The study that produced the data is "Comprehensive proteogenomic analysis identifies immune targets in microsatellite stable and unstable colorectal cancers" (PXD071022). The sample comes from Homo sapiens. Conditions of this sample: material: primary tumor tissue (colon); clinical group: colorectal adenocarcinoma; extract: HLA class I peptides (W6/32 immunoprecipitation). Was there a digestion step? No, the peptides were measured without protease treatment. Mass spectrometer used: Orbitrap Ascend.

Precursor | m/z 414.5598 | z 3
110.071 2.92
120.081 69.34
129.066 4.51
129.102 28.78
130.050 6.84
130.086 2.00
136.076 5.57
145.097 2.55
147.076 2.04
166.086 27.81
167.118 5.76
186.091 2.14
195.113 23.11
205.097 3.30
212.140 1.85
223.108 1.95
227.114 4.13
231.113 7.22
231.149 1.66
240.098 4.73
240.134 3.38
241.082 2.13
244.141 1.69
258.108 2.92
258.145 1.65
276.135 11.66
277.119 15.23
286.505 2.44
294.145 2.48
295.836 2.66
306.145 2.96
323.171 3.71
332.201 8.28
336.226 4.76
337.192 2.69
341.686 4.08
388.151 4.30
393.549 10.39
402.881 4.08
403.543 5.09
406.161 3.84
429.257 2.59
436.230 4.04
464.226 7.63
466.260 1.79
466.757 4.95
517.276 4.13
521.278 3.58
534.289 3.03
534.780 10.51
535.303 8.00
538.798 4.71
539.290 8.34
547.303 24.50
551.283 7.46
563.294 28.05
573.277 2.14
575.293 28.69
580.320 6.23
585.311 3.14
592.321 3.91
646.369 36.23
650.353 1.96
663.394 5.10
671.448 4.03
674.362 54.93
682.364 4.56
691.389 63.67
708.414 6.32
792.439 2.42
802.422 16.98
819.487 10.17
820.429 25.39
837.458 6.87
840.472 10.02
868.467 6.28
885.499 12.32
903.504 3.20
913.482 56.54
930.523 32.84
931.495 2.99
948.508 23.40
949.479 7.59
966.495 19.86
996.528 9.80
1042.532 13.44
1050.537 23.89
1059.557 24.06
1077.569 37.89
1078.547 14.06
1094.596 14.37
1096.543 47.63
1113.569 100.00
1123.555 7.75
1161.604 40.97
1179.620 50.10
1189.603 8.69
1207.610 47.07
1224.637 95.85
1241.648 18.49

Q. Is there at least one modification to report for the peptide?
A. No reportable modification.

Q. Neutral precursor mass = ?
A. 1240.658 Da, which is the difference m/z − 1.00728 multiplied by 3.

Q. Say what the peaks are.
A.
166.086  y1
294.145  y2
551.283  y4
650.353  y5
1113.569  y9
429.257  b4
592.321  b5
691.389  b6
819.487  b7
538.798  b9²⁺
276.135  y2-H2O
277.119  y2-NH3
406.161  y3-NH3
1096.543  y9-NH3
575.293  b5-NH3
674.362  b6-NH3
337.192  b6-H2O²⁺
930.523  b8-H2O
931.495  b8-NH3
1059.557  b9-NH3
663.394  a6
464.226  SRGY internal
120.081  imm. F
136.076  imm. Y

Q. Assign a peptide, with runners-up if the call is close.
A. KSRGYVKEQF
Confidence: almost certain

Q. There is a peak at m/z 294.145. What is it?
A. m/z 294.145 represents y2, namely the last 2 residues (QF), charge 1+.

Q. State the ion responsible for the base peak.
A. The identity of the m/z 1113.569 peak is y9: the last 9 residues (SRGYVKEQF), charge 1+.

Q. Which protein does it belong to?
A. Small ribosomal subunit protein eS10 (RPS10, P46783), residues 53 to 62.